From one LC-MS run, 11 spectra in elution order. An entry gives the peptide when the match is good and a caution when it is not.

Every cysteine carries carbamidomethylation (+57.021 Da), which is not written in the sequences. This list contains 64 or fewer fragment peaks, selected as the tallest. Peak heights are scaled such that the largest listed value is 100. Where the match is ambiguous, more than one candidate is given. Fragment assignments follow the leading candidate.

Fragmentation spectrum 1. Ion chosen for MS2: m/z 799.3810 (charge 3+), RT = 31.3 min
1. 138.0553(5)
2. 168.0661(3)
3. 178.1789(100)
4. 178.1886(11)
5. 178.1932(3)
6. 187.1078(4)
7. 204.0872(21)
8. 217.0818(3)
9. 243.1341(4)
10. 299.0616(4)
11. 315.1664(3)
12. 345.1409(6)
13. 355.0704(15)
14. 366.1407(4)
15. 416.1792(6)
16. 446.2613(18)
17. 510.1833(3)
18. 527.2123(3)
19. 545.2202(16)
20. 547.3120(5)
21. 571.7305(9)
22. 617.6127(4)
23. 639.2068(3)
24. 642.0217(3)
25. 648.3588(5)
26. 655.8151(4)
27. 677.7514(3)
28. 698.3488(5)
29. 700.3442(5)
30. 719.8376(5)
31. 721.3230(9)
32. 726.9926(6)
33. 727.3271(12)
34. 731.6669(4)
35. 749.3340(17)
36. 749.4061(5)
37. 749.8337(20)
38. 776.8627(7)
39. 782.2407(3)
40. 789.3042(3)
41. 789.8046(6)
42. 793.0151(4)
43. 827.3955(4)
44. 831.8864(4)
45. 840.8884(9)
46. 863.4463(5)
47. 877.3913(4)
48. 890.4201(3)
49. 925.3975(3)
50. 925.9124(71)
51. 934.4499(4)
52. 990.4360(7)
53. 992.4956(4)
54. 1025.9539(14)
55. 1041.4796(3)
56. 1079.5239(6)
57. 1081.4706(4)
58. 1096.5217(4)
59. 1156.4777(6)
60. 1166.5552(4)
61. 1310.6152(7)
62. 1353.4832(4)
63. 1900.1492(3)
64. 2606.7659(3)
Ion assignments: [(446.2613, "y4+"), (547.3120, "y5+"), (648.3588, "y6+"), (749.4061, "y7+"), (863.4463, "y8+"), (992.4956, "y9+"), (1079.5239, "y10+"), (1166.5552, "y11+"), (1310.6152, "y13+"), (655.8151, "y13++"), (719.8376, "y14++"), (776.8627, "y15++"), (840.8884, "y16++"), (890.4201, "y17++"), (1041.4796, "y20++"), (187.1078, "b2+"), (315.1664, "b3+"), (831.8864, "y16-H2O++"), (1096.5217, "y21-H2O++"), (698.3488, "b7-H2O+"), (827.3955, "b8-NH3+"), (345.1409, "int Q[Deamidated]NT")]
What it could be:
  SVQTNSVQNQGSSSQ[Deamidated]NTTTPTTK (good, 95%)

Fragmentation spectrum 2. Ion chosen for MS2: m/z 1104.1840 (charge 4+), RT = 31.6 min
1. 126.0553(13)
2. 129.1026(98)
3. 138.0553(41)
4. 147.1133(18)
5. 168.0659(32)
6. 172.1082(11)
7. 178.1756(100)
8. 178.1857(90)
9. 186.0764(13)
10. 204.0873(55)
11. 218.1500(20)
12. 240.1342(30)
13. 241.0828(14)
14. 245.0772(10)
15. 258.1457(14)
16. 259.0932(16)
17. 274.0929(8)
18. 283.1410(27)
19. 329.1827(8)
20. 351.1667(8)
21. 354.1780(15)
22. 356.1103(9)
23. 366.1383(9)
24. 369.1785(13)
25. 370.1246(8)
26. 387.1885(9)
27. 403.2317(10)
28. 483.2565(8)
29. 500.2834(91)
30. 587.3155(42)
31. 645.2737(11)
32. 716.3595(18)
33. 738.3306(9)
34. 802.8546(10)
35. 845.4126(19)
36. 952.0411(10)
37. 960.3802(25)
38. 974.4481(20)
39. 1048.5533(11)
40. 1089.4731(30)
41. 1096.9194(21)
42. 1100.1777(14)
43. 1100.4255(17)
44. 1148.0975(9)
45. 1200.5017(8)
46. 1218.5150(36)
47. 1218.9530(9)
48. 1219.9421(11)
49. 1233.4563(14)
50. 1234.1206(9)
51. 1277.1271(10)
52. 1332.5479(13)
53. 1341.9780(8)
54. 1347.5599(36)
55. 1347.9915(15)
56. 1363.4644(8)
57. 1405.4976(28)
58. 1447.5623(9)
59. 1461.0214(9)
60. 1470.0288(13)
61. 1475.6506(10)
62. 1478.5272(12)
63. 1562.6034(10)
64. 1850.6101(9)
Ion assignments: nothing assigned
What it could be: not identified

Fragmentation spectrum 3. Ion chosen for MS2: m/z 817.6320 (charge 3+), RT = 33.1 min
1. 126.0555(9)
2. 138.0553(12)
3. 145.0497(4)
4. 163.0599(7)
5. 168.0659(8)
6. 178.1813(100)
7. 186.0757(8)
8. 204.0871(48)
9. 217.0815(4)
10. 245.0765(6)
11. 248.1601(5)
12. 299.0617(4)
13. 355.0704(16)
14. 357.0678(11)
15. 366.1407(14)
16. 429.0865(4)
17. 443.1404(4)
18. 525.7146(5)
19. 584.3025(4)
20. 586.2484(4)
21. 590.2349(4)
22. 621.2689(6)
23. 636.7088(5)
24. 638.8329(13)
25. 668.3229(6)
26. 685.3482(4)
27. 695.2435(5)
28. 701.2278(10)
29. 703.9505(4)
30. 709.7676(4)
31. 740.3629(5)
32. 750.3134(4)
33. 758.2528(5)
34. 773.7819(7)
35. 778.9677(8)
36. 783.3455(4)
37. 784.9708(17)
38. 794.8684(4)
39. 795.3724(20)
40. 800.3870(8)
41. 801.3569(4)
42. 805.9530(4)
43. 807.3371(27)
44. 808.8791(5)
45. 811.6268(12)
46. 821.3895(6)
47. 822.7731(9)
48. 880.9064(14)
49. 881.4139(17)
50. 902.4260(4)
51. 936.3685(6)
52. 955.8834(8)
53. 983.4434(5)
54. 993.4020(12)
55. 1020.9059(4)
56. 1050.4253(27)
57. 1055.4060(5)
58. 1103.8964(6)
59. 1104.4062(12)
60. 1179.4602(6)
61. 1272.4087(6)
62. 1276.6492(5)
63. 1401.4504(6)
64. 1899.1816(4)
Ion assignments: [(248.1601, "y2+"), (621.2689, "y5+"), (750.3134, "y6+"), (807.3371, "y7+"), (936.3685, "y8+"), (993.4020, "y9+"), (1050.4253, "y10+"), (525.7146, "y10++"), (1179.4602, "y11+"), (590.2349, "y11++"), (955.8834, "y17++"), (1103.8964, "y19++"), (245.0765, "b2+"), (443.1404, "b7++"), (1272.4087, "b10+"), (636.7088, "b10++"), (1401.4504, "b11+"), (701.2278, "b11++"), (758.2528, "b13++"), (822.7731, "b14++"), (773.7819, "b14-H3PO4++"), (217.0815, "a2+"), (784.9708, "prec-H3PO4+++"), (811.6268, "prec-H2O+++"), (1104.4062, "y19++ 13C")]
What it could be:
  DES[Phospho]EDTKEEEEGGEGEEEDTK (good, 90%)
  DESEDT[Phospho]KEEEEGGEGEEEDTK (speculative, 5%)
The fragments leave the site open.

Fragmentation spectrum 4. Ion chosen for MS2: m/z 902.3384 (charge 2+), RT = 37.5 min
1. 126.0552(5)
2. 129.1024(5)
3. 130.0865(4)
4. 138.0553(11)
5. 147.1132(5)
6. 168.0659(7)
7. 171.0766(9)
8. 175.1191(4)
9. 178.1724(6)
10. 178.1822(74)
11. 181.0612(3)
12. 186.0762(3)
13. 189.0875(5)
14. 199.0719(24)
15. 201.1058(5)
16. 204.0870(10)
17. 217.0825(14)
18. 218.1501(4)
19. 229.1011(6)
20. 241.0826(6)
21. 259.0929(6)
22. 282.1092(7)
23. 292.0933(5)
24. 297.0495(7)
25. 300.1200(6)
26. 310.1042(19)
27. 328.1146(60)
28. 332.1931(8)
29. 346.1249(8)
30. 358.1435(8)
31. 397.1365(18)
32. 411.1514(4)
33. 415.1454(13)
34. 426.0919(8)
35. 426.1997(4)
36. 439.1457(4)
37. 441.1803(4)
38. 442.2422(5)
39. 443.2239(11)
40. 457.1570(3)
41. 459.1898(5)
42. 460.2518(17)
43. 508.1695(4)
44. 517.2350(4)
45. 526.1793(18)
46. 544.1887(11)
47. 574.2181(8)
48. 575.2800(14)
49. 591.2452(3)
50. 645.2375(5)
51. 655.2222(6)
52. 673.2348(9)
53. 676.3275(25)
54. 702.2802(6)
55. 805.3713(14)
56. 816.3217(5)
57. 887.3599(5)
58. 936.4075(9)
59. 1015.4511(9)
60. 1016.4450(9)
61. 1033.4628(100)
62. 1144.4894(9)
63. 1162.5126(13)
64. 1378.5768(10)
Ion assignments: [(147.1132, "y1+"), (218.1501, "y2+"), (332.1931, "y3+"), (460.2518, "y4+"), (575.2800, "y5+"), (676.3275, "y6+"), (805.3713, "y7+"), (936.4075, "y8+"), (1033.4628, "y9+"), (517.2350, "y9++"), (1162.5126, "y10+"), (1378.5768, "y12+"), (297.0495, "b2+"), (426.0919, "b3+"), (129.1024, "y1-H2O+"), (130.0865, "y1-NH3+"), (442.2422, "y4-H2O+"), (443.2239, "y4-NH3+"), (1015.4511, "y9-H2O+"), (1016.4450, "y9-NH3+"), (1144.4894, "y10-H2O+"), (199.0719, "b2-H3PO4+"), (328.1146, "b3-H3PO4+"), (415.1454, "b4-H3PO4+"), (544.1887, "b5-H3PO4+"), (673.2348, "b6-H3PO4+"), (189.0875, "int ES-CO"), (201.1058, "int PM-CO"), (217.0825, "int ES"), (229.1011, "int PM"), (241.0826, "int EE-H2O"), (259.0929, "int EE"), (346.1249, "int EES"), (358.1435, "int EPM"), (459.1898, "int PMET"), (574.2181, "int PMETD"), (702.2802, "int PMETDQ")]
What it could be:
  S[Phospho]EESEEPMETDQNAK (good, 90%)
  SEES[Phospho]EEPMETDQNAK (speculative, 10%)
The fragments leave the site open.

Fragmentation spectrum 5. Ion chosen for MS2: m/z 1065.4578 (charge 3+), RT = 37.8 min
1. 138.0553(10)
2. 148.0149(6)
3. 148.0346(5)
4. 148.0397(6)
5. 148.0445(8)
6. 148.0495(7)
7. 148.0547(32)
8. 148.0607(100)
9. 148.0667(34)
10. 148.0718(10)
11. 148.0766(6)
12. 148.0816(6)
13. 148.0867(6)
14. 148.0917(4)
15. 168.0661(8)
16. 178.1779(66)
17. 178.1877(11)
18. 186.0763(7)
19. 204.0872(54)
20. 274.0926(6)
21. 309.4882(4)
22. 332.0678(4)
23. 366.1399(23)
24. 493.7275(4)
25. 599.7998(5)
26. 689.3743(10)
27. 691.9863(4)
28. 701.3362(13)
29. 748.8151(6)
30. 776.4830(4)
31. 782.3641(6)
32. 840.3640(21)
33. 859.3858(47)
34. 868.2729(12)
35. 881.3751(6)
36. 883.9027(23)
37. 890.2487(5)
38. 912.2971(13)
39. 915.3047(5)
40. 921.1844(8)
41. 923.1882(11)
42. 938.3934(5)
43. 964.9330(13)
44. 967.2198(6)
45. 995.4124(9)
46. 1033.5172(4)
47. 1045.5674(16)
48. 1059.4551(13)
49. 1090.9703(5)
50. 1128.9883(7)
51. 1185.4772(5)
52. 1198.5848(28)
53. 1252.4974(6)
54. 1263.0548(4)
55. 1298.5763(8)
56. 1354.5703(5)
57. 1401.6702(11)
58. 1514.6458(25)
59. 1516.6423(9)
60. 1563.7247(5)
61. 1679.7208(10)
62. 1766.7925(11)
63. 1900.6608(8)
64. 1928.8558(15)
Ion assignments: nothing assigned
What it could be: unknown

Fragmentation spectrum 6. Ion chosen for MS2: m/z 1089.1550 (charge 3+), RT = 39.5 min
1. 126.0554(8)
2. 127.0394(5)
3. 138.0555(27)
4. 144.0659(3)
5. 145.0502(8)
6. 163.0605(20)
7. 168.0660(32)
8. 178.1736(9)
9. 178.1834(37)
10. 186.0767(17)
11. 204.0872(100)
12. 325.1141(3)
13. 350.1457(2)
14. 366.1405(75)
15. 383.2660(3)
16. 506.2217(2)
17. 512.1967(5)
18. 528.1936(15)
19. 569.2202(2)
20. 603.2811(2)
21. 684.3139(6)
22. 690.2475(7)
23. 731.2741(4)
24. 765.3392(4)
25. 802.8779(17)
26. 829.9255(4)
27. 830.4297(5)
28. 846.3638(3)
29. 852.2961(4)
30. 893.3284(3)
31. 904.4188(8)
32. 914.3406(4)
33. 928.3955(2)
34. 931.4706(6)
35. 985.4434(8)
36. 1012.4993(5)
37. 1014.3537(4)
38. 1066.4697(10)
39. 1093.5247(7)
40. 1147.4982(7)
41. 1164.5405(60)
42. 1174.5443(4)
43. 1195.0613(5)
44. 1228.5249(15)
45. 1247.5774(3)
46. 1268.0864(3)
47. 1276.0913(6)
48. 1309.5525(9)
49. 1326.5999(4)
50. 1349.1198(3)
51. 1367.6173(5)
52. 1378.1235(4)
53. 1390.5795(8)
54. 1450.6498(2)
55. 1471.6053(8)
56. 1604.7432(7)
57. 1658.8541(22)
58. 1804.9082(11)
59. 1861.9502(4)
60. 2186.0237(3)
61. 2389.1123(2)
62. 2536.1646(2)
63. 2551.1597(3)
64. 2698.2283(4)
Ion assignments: [(1174.5443, "y10+"), (1147.4982, "b20++"), (1247.5774, "y22-NH3++")]
What it could be:
  SMPEYFSEPQTKDLMYGSDSTTKGHWDK (speculative, 25%)

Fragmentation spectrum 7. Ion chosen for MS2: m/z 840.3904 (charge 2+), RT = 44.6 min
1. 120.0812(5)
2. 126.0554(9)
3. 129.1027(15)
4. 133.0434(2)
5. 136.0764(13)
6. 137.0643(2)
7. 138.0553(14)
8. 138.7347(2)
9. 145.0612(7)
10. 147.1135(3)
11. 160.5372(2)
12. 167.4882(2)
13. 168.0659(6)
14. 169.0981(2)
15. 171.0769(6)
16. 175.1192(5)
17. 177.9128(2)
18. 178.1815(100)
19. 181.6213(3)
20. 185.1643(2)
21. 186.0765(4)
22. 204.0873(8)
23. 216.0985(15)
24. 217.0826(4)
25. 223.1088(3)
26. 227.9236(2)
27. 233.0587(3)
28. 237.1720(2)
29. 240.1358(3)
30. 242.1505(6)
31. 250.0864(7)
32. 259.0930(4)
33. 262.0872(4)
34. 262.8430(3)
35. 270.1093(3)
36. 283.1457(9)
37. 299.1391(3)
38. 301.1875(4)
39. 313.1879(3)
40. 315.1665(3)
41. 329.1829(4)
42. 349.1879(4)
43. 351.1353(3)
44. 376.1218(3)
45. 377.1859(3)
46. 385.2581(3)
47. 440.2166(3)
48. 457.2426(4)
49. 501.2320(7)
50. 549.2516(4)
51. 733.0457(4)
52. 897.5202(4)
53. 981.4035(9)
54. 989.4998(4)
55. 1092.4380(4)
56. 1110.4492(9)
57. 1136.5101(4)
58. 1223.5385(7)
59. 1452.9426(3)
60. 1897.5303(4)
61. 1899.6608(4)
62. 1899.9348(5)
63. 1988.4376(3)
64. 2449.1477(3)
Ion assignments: [(147.1135, "y1+"), (549.2516, "y5+"), (981.4035, "y9+"), (1110.4492, "y10+"), (1223.5385, "y11+"), (145.0612, "b2+"), (216.0985, "b3+"), (329.1829, "b4+"), (457.2426, "b5+"), (129.1027, "y1-H2O+"), (315.1665, "y3-H2O+"), (1092.4380, "y10-H2O+"), (440.2166, "b5-NH3+"), (301.1875, "a4+")]
What it could be:
  SGALQIESSEETDQ[Deamidated]GK (good, 95%)

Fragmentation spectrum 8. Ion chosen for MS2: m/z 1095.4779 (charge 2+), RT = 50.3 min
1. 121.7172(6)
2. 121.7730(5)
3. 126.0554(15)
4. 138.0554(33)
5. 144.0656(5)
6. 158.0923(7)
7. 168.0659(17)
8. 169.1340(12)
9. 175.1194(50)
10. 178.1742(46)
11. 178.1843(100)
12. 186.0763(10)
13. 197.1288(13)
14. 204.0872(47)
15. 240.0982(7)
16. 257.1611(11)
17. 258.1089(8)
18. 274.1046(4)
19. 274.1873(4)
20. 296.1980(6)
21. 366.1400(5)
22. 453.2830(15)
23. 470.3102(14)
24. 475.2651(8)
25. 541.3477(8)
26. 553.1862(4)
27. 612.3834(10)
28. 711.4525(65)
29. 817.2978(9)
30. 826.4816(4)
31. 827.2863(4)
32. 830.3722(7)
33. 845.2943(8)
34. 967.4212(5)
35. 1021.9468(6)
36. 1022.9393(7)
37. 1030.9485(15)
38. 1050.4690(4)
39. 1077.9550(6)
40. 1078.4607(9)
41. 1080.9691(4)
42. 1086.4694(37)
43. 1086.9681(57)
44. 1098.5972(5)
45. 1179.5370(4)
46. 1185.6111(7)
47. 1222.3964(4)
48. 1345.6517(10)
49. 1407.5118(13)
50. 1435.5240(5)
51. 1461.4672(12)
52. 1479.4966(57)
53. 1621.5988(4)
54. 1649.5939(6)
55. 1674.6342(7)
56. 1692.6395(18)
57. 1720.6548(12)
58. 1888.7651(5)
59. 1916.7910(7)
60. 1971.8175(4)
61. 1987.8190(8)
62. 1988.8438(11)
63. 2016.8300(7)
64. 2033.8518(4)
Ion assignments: [(175.1194, "y1+"), (274.1873, "y2+"), (470.3102, "y4+"), (541.3477, "y5+"), (612.3834, "y6+"), (711.4525, "y7+"), (826.4816, "y8+"), (1098.5972, "y11+"), (1185.6111, "y12+"), (1345.6517, "y13+"), (1030.9485, "y19++"), (258.1089, "b2+"), (553.1862, "b5+"), (845.2943, "b7+"), (1479.4966, "b13+"), (1649.5939, "b15+"), (1720.6548, "b16+"), (158.0923, "y1-NH3+"), (257.1611, "y2-NH3+"), (453.2830, "y4-NH3+"), (1021.9468, "y19-H2O++"), (240.0982, "b2-H2O+"), (827.2863, "b7-H2O+"), (1461.4672, "b13-H2O+"), (817.2978, "a7+"), (1621.5988, "a15+"), (1692.6395, "a16+"), (1086.4694, "prec-H2O++"), (1086.9681, "prec-NH3++"), (169.1340, "int PV-CO"), (197.1288, "int PV"), (296.1980, "int PVV")]
What it could be:
  EQSGEYECSASNDVAAPVVR plus a sodium ion in place of a proton (+21.982 Da), site not determined (good, 90%)

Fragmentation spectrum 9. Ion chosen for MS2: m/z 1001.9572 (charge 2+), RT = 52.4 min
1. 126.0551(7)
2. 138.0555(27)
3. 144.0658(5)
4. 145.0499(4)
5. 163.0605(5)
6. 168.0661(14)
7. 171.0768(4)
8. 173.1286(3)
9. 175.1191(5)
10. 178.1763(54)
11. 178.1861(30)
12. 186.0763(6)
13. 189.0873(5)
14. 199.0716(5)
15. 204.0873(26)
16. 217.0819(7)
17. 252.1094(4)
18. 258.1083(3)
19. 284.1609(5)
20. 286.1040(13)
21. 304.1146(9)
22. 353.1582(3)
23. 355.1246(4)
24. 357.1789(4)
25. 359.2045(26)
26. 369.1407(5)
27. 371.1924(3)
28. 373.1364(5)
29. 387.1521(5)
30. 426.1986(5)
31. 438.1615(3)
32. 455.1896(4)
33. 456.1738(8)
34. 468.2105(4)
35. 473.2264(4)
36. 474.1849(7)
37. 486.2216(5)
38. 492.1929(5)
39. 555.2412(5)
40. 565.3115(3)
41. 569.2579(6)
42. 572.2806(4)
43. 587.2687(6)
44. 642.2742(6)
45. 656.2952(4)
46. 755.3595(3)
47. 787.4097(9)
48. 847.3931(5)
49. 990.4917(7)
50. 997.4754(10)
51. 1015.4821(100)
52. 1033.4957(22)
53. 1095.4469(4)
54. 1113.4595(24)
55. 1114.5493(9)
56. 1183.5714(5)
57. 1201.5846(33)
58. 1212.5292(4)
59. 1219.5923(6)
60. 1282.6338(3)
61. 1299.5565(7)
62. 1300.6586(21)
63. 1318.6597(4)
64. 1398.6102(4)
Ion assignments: [(175.1191, "y1+"), (359.2045, "y3+"), (1113.4595, "y11+"), (1212.5292, "y12+"), (1299.5565, "y13+"), (189.0873, "b2+"), (492.1929, "b5+"), (572.2806, "y6-H3PO4+"), (847.3931, "y9-H3PO4+"), (1015.4821, "y11-H3PO4+"), (1095.4469, "y11-H2O+"), (1114.5493, "y12-H3PO4+"), (1201.5846, "y13-H3PO4+"), (1300.6586, "y14-H3PO4+"), (171.0768, "b2-H2O+"), (258.1083, "b3-H2O+"), (387.1521, "b4-H2O+"), (474.1849, "b5-H2O+"), (587.2687, "b6-H2O+"), (199.0716, "int SE-H2O"), (217.0819, "int SE"), (284.1609, "int SVP"), (286.1040, "int SSE-H2O"), (304.1146, "int SSE")]
What it could be:
  TSSESIVSVPASSTSGS[Phospho]PSR (fair, 75%)
  TSSESIVSVPASSTS[Phospho]GSPSR (speculative, 15%)
The fragments leave the site open.

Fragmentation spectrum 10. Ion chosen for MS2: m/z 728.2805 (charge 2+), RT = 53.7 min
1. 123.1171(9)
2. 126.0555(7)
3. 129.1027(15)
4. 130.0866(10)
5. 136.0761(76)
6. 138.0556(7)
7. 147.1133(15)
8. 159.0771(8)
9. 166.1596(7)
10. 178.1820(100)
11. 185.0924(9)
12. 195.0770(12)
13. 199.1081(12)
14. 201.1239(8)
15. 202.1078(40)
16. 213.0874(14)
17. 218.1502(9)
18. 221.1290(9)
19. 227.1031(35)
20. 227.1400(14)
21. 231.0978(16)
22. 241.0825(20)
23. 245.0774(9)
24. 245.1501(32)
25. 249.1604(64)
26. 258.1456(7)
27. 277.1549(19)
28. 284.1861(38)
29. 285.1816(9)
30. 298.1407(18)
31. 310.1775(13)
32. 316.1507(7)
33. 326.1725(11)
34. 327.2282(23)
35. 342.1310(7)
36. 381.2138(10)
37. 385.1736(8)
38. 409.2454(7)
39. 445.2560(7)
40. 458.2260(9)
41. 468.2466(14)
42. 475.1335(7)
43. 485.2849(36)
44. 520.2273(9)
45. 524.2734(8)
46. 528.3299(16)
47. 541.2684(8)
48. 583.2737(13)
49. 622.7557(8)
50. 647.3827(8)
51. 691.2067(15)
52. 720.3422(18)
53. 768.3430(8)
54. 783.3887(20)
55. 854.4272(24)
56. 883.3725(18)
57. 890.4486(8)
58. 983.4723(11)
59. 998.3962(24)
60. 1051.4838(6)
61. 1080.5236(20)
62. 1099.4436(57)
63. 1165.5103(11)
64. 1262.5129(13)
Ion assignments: [(147.1133, "y1+"), (310.1775, "y2+"), (409.2454, "y3+"), (524.2734, "y4+"), (768.3430, "y6+"), (883.3725, "y7+"), (998.3962, "y8+"), (277.1549, "b2+"), (129.1027, "y1-H2O+"), (130.0866, "y1-NH3+"), (622.7557, "y10-H3PO4++"), (249.1604, "a2+"), (475.1335, "int DDED"), (136.0761, "Y immonium")]
What it could be:
  LYT[Phospho]DDEDDVYK (fair, 70%)
  LY[Phospho]TDDEDDVYK (speculative, 20%)
The fragments leave the site open.

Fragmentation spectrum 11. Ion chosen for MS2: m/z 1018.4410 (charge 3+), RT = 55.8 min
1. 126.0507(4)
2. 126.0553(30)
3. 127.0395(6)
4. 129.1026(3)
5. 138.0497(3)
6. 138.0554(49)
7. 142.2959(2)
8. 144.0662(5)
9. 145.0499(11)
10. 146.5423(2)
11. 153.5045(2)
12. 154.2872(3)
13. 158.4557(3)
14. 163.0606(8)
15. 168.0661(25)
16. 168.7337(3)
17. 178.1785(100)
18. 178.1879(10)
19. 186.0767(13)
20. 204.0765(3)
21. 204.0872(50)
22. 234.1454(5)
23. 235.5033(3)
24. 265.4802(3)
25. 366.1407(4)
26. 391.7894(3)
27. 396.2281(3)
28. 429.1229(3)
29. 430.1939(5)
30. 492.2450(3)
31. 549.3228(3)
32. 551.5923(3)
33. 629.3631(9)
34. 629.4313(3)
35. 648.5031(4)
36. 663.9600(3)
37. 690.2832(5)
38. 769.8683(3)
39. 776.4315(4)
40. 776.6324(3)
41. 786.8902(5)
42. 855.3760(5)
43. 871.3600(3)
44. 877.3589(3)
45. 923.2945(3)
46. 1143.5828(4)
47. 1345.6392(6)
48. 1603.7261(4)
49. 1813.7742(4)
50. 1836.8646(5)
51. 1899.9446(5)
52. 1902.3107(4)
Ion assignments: [(234.1454, "y2+"), (629.3631, "y6+"), (776.4315, "y7+"), (1143.5828, "y10+"), (1345.6392, "y12+"), (786.8902, "y14++"), (129.1026, "y1-H2O+")]
What it could be:
  YS[Phospho]VQHMYFT[Phospho]YNLSDTEHFPNAISK isolated at M+1 (tentative, 40%)
  YS[Phospho]VQHMY[Phospho]FTYNLSDTEHFPNAISK isolated at M+1 (speculative, 30%)
  YS[Phospho]VQHMYFTY[Phospho]NLSDTEHFPNAISK isolated at M+1 (speculative, 5%)
  YSVQHMY[Phospho]FT[Phospho]YNLSDTEHFPNAISK isolated at M+1 (speculative, 5%)
The fragments leave the site open.

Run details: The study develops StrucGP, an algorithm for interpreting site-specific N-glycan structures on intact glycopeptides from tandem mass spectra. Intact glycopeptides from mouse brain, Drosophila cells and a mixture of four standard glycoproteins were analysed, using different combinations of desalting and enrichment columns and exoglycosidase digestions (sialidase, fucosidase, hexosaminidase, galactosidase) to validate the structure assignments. Experimental condition: organism: Mus musculus; material: brain; treatment: fucosidase. Peptides were produced with trypsin as the protease. Instrument = Orbitrap Fusion Lumos; fragmentation = HCD.